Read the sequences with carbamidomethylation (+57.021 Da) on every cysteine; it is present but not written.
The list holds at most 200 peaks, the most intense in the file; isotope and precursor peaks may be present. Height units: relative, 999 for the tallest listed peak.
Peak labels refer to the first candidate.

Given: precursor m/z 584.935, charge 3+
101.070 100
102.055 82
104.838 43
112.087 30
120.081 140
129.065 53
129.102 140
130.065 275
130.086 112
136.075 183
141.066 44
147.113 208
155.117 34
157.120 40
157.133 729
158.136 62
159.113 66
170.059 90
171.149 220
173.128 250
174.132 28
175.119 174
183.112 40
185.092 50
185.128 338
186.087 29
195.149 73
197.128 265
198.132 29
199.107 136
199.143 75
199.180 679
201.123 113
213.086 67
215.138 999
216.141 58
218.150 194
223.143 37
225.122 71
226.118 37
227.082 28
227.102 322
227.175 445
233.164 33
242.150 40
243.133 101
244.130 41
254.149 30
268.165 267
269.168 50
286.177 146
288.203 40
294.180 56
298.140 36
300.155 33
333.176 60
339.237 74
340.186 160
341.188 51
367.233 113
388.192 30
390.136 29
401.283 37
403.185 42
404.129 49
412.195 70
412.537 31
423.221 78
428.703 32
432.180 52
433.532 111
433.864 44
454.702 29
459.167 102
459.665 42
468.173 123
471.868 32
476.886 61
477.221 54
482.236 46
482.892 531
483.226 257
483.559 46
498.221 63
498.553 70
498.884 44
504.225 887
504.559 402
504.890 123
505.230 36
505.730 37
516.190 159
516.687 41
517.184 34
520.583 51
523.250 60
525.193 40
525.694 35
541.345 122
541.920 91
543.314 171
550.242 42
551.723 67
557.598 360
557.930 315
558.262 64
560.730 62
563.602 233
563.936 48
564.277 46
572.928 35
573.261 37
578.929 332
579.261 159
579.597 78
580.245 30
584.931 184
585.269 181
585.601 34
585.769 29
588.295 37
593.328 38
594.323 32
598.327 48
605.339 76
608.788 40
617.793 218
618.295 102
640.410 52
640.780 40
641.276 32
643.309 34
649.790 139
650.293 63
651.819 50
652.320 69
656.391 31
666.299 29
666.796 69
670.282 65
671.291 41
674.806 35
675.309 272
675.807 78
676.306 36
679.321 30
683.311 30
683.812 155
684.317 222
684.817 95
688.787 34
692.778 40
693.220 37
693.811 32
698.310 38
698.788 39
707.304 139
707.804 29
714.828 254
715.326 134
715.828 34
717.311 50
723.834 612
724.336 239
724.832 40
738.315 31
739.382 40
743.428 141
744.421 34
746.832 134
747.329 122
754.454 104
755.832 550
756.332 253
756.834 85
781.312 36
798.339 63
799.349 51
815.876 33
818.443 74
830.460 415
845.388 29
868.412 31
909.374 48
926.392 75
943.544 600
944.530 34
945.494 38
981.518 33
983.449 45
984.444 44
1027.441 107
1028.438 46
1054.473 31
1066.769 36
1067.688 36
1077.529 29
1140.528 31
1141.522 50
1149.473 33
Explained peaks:
101.070: imm(Q)
102.055: a(1)
112.087: imm(R-NH3)
175.119: y(1)
215.138: a(2)
216.141: a(2) iso1
225.122: b(2)-H2O
243.133: b(2)
288.203: y(2)
340.186: b(3)
341.188: b(3) iso1
401.283: y(3)
504.225: y(14)³⁺
504.559: y(14)³⁺ iso1
504.890: y(14)³⁺ iso2
541.345: y(5)-CH4SO
541.920: y(15)³⁺
550.242: y(10)²⁺
563.602: p-CH4SO³⁺
563.936: p-CH4SO³⁺ iso1
578.929: p-H2O³⁺
579.261: p-H2O³⁺ iso1
579.597: p-H2O³⁺ iso2
584.931: p³⁺
585.269: p³⁺ iso1
585.601: p³⁺ iso2
605.339: y(5)
617.793: y(12)-CH4SO²⁺
618.295: y(12)-CH4SO²⁺ iso1
640.410: y(6)-CH4SO
640.780: y(12)-H2O²⁺
641.276: y(12)-H2O²⁺ iso1
649.790: y(12)²⁺
650.293: y(12)²⁺ iso1
675.309: y(13)-CH4SO²⁺
675.807: y(13)-CH4SO²⁺ iso1
676.306: y(13)-CH4SO²⁺ iso2
698.310: y(13)-H2O²⁺
698.788: y(13)-NH3²⁺
707.304: y(13)²⁺
707.804: y(13)²⁺ iso1
723.834: y(14)-CH4SO²⁺
724.336: y(14)-CH4SO²⁺ iso1
724.832: y(14)-CH4SO²⁺ iso2
746.832: y(14)-H2O²⁺
747.329: y(14)-H2O²⁺ iso1
754.454: y(7)-CH4SO
755.832: y(14)²⁺
756.332: y(14)²⁺ iso1
756.834: y(14)²⁺ iso2
818.443: y(7)
Putative peptide: ELPDAQAGDNVGM[+15.9949]LLR with a calcium ion in place of two protons (+37.947 Da) (unlocalised), toss-up, 40%

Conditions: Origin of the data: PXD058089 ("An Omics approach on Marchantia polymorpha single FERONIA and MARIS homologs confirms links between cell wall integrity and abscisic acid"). Material from Marchantia polymorpha was analysed. Conditions of this sample: run type: fraction series; material: thallus with rhizoids; pooled conditions: Tak-1, Tak-2, Mpfer-1, Mpmri-1; extract: strong cation exchange fractionation; fraction: SCX fraction 5. Digestion was done with trypsin. Spectra were recorded on Q Exactive Plus using HCD fragmentation.